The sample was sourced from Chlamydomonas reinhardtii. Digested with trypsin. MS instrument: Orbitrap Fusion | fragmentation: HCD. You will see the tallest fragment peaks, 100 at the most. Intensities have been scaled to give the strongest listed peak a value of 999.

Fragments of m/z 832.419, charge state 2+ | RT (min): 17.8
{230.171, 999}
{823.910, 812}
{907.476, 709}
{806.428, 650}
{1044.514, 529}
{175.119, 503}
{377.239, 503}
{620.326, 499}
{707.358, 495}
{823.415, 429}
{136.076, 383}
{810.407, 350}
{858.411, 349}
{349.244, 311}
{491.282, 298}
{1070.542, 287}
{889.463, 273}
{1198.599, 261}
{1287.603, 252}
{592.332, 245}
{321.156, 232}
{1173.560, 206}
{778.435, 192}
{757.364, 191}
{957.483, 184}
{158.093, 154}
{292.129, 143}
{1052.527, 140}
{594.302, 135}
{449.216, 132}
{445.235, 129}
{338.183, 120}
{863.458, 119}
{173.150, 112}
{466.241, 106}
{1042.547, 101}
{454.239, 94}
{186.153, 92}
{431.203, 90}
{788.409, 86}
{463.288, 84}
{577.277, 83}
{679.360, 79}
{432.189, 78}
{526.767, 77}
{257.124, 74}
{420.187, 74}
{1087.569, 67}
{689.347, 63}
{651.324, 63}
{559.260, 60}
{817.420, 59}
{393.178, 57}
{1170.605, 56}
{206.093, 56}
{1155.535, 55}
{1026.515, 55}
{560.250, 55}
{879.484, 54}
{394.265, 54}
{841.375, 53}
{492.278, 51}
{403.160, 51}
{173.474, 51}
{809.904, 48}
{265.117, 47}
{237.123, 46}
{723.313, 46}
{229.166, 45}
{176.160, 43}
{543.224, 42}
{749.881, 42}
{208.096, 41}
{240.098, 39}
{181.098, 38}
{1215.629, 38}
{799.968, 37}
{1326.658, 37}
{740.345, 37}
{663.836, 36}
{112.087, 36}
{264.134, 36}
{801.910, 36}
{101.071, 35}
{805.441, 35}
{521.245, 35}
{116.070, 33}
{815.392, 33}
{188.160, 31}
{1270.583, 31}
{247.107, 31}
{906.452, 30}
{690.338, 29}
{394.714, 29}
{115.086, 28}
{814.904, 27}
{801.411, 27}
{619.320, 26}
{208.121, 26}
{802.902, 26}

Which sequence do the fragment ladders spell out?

From precursor m/z 832.419 and charge 2+, the neutral mass comes to 1662.823 Da.

The y ladder begins at 19.018 (water plus a proton) and is read from the C-terminus:
y1 175.119: +156.101 = R
y2 338.183: +163.064 = Y
y3 466.241: +128.058 = Q
y4 594.302: +128.061 = Q
y5 757.364: +163.062 = Y
y6 858.411: +101.047 = T
y7 957.483: +99.072 = V
y8 1044.514: +87.031 = S
y9 1173.560: +129.046 = E
y10 1287.603: +114.043 = N
Taking the last y ion from MH+ leaves 376.23 = F with the terminal +229.16

Here is the b series, read from the N-terminus and starting from a proton (1.007):
b1 377.239: +376.232 = F with the terminal +229.16
b2 491.282: +114.043 = N
b3 620.326: +129.044 = E
b4 707.358: +87.032 = S
b5 806.428: +99.070 = V
b6 907.476: +101.048 = T
b7 1070.542: +163.066 = Y
b8 1198.599: +128.057 = Q
b9 1326.658: +128.059 = Q
Interval from the last b ion to the full peptide (MH+ less H2O): 319.16 = a gap that could be R + Y

Calculated mass 1662.820 Da; matched peptide [TMT6plex]-FNESVTYQQYR.

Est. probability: 99%
Identified fragments:
cleaved tag	230.171
p-17^2+	823.910
b6	907.476
b5	806.428
y8	1044.514
y1	175.119
b1	377.239
b3	620.326
b4	707.358
p-18^2+	823.415
imm. Y	136.076
y6	858.411
a1	349.244
b2	491.282
b7	1070.542
b6-18	889.463
b8	1198.599
y10	1287.603
a3	592.332
y2-17	321.156
y9	1173.560
a5	778.435
y5	757.364
y7	957.483
y1-17	158.093
internal-YQ	292.129
b7-18	1052.527
y4	594.302
y3-17	449.216
y2	338.183
y3	466.241
a7	1042.547
b5-18	788.409
a2	463.288
y4-17	577.277
a4	679.360
internal-QQ	257.124
internal-YQQ	420.187
b4-18	689.347
internal-TYQ	393.178
a8	1170.605
a6	879.484
internal-TY	265.117
internal-TY-28	237.123
b9	1326.658
y5-17	740.345
imm. R-17	112.087
internal-YQ-28	264.134
imm. Q	101.071
y10-17	1270.583
internal-TY-18	247.107
b4-17	690.338